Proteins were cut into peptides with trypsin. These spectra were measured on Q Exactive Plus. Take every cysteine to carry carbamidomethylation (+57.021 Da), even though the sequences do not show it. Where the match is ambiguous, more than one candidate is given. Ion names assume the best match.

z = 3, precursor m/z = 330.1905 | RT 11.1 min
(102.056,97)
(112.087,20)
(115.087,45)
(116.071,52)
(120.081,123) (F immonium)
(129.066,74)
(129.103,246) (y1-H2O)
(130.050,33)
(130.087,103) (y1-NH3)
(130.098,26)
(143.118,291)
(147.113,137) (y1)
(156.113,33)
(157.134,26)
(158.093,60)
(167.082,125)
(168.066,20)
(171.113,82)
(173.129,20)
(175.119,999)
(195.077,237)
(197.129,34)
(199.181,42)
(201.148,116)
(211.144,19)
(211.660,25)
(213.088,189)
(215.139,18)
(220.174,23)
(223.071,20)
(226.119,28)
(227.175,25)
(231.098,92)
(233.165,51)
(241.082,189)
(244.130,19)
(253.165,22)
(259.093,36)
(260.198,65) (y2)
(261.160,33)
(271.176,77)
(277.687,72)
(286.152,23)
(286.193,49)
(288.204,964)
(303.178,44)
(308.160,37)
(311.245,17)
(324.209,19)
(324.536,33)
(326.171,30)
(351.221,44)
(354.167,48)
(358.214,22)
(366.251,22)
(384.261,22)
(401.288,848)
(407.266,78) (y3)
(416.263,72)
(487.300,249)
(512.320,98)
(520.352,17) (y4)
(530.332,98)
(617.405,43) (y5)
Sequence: QWGPIFLK (strong)
Modifications: none | Theoretical neutral mass: 987.5542 Da | Explained intensity: 12% | Backbone bonds with an ion: 5 of 7 | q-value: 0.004